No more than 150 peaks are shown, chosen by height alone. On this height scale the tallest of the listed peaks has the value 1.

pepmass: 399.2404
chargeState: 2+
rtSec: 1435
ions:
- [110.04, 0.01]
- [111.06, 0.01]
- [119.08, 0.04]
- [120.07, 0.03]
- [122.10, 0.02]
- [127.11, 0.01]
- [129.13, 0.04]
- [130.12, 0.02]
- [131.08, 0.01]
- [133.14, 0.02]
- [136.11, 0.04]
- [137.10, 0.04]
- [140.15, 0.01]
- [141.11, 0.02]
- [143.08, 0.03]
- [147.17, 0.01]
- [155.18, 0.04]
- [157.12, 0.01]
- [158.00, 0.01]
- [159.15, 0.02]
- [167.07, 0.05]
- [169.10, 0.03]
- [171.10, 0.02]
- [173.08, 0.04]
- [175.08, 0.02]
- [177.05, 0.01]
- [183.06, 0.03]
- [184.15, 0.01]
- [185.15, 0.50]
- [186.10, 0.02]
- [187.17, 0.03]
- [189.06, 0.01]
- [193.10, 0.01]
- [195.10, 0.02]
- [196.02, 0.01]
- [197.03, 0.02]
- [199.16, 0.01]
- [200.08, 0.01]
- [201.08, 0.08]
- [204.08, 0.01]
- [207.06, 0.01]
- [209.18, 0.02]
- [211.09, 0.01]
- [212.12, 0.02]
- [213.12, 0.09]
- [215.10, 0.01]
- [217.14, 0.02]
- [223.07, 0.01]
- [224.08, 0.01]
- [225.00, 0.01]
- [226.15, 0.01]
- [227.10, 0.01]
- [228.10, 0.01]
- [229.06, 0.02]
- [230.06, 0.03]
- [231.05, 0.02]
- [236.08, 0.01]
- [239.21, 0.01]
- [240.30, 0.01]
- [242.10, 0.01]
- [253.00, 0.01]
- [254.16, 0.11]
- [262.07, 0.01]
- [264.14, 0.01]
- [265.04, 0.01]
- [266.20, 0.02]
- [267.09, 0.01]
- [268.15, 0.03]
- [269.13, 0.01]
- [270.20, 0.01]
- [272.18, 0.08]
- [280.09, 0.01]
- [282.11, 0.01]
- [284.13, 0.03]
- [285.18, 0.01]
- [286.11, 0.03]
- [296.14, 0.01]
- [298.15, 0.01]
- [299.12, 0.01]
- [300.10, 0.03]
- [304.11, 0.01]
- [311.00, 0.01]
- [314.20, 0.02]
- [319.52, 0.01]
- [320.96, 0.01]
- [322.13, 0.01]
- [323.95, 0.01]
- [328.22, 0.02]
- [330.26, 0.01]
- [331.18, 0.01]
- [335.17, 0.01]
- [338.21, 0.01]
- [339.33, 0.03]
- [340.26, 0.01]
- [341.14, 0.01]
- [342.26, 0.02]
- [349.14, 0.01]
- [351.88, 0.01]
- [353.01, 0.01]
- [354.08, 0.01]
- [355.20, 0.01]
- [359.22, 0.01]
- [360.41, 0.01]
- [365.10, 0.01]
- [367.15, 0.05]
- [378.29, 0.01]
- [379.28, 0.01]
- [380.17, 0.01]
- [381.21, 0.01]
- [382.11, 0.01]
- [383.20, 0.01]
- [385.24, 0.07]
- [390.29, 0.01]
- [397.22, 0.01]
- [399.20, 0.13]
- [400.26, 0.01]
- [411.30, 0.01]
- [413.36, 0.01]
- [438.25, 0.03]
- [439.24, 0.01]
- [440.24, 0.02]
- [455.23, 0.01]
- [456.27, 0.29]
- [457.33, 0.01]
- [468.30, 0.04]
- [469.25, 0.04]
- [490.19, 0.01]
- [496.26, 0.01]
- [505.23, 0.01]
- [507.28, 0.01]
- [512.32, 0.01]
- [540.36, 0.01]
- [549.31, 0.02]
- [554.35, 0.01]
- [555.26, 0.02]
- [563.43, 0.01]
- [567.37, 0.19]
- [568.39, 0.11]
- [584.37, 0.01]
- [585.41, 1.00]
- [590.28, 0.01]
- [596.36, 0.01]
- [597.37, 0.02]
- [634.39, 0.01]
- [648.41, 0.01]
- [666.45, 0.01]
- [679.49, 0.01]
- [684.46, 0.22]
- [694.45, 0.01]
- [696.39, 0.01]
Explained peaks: 272.18 -> y2 +SR[Label:13C(6)15N(4)] | 385.24 -> y3 +I | 456.27 -> y4 +A | 585.41 -> y5 +E | 684.46 -> y6 +V | 213.12 -> b2 +LV | 167.07 -> y1-H2O | 254.16 -> y2-H2O | 438.25 -> y4-H2O | 567.37 -> y5-H2O | 314.20 -> a3 | 185.15 -> y1 or a2 | 439.24 -> y4-H2O 13C | 457.33 -> y4 13C
Top candidate: LVEAISR[Label:13C(6)15N(4)]
P(correct): 0.99
Modifications: a heavy SILAC label on R7 | Formula: C28[13C]6H62N6[15N]4O11 | Calculated monoisotopic mass: 796.4682 Da | Precursor error: -2.5 ppm | Backbone bonds with an ion: 5 of 6 | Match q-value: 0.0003 | Source protein: Cytoplasmic dynein 1 heavy chain 1 (DYNC1H1, Q14204) | Residues: 380-386 | Taxon: Homo sapiens | Residues the ladder does not order: S6-R7

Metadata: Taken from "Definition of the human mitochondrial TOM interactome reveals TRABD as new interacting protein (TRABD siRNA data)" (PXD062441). Species: Homo sapiens. Conditions of this sample: strain: HEK293 Flp-In T-REx; material: whole cell lysate; medium: SILAC DMEM high glucose with 10% dialyzed FBS; time: 72 h after siRNA transfection; silac mix: TRABD siRNA versus non-targeting siRNA. The peptides result from digestion with trypsin. The instrument was Orbitrap Ascend, and the fragmentation method was HCD. Fragment masses are of low resolution, good to about 0.5 m/z.